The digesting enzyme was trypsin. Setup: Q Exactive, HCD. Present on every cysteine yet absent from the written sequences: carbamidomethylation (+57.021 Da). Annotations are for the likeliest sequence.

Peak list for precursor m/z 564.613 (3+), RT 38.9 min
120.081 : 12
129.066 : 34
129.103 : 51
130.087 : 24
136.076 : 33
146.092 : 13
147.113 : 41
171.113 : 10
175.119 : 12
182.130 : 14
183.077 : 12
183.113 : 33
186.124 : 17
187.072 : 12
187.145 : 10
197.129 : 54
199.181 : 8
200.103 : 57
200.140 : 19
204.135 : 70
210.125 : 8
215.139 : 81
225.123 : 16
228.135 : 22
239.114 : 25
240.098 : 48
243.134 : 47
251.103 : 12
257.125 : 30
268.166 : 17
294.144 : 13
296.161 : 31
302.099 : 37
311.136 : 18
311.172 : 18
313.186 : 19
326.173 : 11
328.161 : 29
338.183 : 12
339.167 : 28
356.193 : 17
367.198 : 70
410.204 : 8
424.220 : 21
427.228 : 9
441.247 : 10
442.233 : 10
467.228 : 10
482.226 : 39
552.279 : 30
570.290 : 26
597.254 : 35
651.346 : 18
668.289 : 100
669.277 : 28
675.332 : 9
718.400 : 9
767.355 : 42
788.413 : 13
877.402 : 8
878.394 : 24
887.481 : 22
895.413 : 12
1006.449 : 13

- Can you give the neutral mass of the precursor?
  In daltons, 1690.817, from (m/z − 1.00728) × 3.

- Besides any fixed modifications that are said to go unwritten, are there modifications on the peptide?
  None.

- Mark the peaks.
  * 147.113 = y1
* 204.135 = y2
* 367.198 = y3
* 482.226 = y4
* 597.254 = y5
* 668.289 = y6
* 767.355 = y7
* 895.413 = y8
* 243.134 = b2
* 442.233 = b4
* 570.290 = b5
* 129.103 = y1-H2O
* 130.087 = y1-NH3
* 186.124 = y2-H2O
* 877.402 = y8-H2O
* 878.394 = y8-NH3
* 1006.449 = y9-NH3
* 225.123 = b2-H2O
* 296.161 = b3-H2O
* 424.220 = b4-H2O
* 552.279 = b5-H2O
* 651.346 = b6-H2O
* 215.139 = a2
* 171.113 = int VA
* 187.072 = int AD
* 200.103 = int AQ
* 200.140 = int QV-CO
* 228.135 = int QV
* 257.125 = int QQ
* 302.099 = int ADD
* 313.186 = int LAQ
* 328.161 = int AQQ
* 356.193 = int QQV
* 427.228 = int AQQV
* 441.247 = int LAQQ
* 136.076 = imm. Y

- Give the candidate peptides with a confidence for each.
  ELAQQVQQVADDYGK (0.99)

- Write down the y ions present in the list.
  y1, y2, y3, y4, y5, y6, y7 and y8.

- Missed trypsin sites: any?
  None were missed.

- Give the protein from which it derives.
  Probable ATP-dependent RNA helicase DDX17 (DDX17, Q92841), residues 255 to 269.

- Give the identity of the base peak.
  The peak at m/z 668.289 is assigned to y6, which represents the last 6 residues (ADDYGK), charge 1+.